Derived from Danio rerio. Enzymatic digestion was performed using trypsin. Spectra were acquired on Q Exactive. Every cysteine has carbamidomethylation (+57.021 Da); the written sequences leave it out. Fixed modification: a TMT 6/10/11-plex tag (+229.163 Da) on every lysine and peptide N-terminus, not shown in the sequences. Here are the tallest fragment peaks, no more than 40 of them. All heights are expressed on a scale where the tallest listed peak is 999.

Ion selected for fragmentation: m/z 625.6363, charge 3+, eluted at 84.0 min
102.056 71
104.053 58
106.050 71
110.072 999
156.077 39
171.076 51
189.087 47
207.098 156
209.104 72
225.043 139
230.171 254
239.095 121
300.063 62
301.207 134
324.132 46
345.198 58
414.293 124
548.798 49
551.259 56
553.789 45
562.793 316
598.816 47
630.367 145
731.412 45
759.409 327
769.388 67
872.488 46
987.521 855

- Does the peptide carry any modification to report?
  No modifications to list.

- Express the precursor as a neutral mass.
  Using (m/z − 1.00728) × 3, the mass is 1873.887 Da.

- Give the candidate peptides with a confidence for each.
  #1 AISEELDHALNDMTS - almost certain

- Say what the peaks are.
  E immonium = 102.056; M immonium = 104.053; y1 = 106.050; H immonium = 110.072; y2-H2O = 189.087; y2 = 207.098; internal HA = 209.104; intact tag = 230.171; b1 = 301.207; internal DHA = 324.132; b2 = 414.293; b8-H2O^2 = 553.789; b8^2 = 562.793; b4 = 630.367; a5 = 731.412; b5 = 759.409; b12^2 = 769.388; b6 = 872.488; b7 = 987.521